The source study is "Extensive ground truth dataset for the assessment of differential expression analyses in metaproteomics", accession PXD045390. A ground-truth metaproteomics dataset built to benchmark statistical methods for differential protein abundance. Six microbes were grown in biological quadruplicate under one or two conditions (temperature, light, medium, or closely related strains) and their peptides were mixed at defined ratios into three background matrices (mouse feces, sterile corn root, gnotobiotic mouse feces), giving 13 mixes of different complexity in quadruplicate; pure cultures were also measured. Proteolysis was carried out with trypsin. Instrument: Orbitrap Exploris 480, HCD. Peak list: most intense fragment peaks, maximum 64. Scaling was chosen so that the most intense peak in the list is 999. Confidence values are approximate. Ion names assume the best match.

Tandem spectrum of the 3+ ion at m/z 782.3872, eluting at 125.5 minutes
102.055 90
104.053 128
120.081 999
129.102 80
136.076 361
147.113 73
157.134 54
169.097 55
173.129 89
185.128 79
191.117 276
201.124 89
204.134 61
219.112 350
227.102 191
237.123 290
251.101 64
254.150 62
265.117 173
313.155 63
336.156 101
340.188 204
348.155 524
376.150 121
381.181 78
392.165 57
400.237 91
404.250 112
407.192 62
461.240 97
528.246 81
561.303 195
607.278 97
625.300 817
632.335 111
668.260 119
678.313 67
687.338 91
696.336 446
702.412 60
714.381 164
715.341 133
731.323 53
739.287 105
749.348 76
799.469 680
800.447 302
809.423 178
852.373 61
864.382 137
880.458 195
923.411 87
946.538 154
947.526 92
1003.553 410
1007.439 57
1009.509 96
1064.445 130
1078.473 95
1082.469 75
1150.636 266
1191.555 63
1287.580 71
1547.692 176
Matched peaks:
mz,ion
120.08,immonium F
799.47,y8
1003.55,y10
136.08,immonium Y
237.12,a2
1150.64,y11
265.12,b2
946.54,y9
864.38,b9
1064.45,b11-H2O
104.05,immonium M
404.25,y4
336.16,b3
607.28,b6
400.24,y8^2
102.06,immonium E
201.12,int SL
173.13,int SL-CO
129.10,y1-H2O
185.13,int LA
749.35,b8
147.11,y1
678.31,b7
407.19,b4
204.13,y2
702.41,y7
157.13,int LA-CO
Likeliest peptide: TYAAAEAADMSLFGFPNLASLGK
Certainty: 99%
PTMs: none
Molecular formula: C106H161N25O33S
Calculated mass: 2344.1409 Da
Mass error: -0.5 ppm
Explained intensity: 45%
Backbone bonds with an ion: 15 of 22
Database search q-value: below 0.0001
From protein: Ribosomal RNA small subunit methyltransferase H (rsmH, Q1ME25)
Protein's organism: Rhizobium johnstonii
Order taken from the database: T1-Y2, A5-E6, M10-L12, N17-A19, S20-L21
Probable second peptide in the scan: AFELPELPYDYEALAPFM[+15.9949]SK (3+), giving b2 219.11, b3 348.16, y3 381.18, b4 461.24, y4 528.25, y5 625.30, b6 687.34, y6 696.34, y7 809.42, y8 880.46, y9 1009.51